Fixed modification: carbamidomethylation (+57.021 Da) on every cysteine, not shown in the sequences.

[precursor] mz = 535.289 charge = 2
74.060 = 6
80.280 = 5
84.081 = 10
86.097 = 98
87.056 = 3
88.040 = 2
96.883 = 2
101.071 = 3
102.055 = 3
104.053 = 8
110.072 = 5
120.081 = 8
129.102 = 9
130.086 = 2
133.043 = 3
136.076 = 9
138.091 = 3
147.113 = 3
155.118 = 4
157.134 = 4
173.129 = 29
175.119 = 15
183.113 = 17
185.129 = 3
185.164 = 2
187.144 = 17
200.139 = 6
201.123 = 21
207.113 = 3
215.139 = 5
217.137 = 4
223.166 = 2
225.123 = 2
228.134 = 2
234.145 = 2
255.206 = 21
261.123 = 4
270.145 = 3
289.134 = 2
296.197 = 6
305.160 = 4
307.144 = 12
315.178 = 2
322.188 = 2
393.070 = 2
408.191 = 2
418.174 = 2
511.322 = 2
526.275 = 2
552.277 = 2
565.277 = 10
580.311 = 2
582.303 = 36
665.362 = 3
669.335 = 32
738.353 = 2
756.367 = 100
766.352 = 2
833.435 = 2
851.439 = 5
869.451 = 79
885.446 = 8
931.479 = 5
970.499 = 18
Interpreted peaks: 74.060 (imm T); 86.097 (imm L/I); 120.081 (imm F); 136.076 (imm Y); 173.129 (a2); 175.119 (y1); 183.113 (b2-H2O); 187.144 (internal TL-CO); 201.123 (b2); 215.139 (internal TL); 261.123 (internal PY); 296.197 (b3-H2O); 305.160 (y2-NH3); 322.188 (y2); 408.191 (internal PYF); 565.277 (y4-NH3); 582.303 (y4); 669.335 (y5); 738.353 (y6-H2O); 756.367 (y6); 851.439 (y7-H2O); 869.451 (y7); 970.499 (y8)
ID: VTLSSPYFR - confident, 99%
PTMs: none
Molecular formula: C50H76N12O14
Calculated mass: 1068.5604 Da
Explained intensity: 76%
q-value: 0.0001

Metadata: The sample analysed here came from Schistosoma mansoni. Sample details: material: esophageal fragment; time: adult, 45 days after mouse infection. Digested with trypsin.